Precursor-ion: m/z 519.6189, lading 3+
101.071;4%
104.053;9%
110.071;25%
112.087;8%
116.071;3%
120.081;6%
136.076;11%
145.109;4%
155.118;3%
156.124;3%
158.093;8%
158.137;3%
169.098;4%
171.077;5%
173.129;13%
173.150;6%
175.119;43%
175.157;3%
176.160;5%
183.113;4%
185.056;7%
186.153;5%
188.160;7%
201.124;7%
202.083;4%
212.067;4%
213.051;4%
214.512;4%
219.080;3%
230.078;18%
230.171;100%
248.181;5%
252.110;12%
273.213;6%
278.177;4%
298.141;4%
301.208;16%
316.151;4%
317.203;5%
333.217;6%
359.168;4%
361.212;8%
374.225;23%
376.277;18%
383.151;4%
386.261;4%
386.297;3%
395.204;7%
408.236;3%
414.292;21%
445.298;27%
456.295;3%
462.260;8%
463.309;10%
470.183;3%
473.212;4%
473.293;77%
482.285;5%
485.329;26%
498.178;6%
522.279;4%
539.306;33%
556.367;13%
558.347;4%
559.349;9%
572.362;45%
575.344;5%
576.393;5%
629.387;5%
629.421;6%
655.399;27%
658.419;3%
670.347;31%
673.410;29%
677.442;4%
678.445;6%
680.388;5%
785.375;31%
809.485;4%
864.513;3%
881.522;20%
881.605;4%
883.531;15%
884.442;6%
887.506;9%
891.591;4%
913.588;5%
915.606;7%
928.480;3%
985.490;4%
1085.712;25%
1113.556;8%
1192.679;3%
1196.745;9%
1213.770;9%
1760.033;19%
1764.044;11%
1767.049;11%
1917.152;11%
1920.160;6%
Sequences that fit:
1. (tmt)-SGVVTVDMGGHIR (prob. 99%)
Modified residues: a TMT 6/10/11-plex tag on the N-terminus; Chemical formula: C63[13C]4H114N19[15N]O20S; Error: +0.3 ppm; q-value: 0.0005; Protein: von Willebrand factor A domain-containing protein 8 (VWA8, A3KMH1); Residues: 1497-1509; Taxon: Homo sapiens; Precursor neutral mass: 1555.835 Da; Residues whose order the peaks leave open: G10-I12
Annotated peaks:
whole tag 230.171
b3 473.293
b4 572.362
y1 175.119
y5 539.306
y7 785.375
y6 670.347
b5 673.410
a3 445.298
b5-18 655.399
imm H 110.071
b2 374.225
int GGH 252.110
imm M 104.053
b7 887.506
imm R-17 112.087
y1-17 158.093
y8 884.442
y4 482.285
b1 317.203
y9 985.490
int MGGH 383.151
int TVD-18 298.141
int TVD 316.151
y5-17 522.279
y3-17 408.236

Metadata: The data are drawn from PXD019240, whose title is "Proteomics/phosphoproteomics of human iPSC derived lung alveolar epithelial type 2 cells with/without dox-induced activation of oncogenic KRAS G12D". The sample analysed here came from Homo sapiens. Conditions of this sample: strain: iPSC line with NKX2-1 GFP and SFTPC tdTomato reporters; material: iPSC-derived alveolar epithelial type 2 cells; genotype: doxycycline-inducible KRAS G12D in AAVS1; extract: whole proteome; tmt mix: doxycycline vs vehicle. The peptides come from proteins digested with trypsin. MS used: Q Exactive HF-X. Peaks come from MaxQuant's processed lists, in which most multiply charged fragments are given as 1+.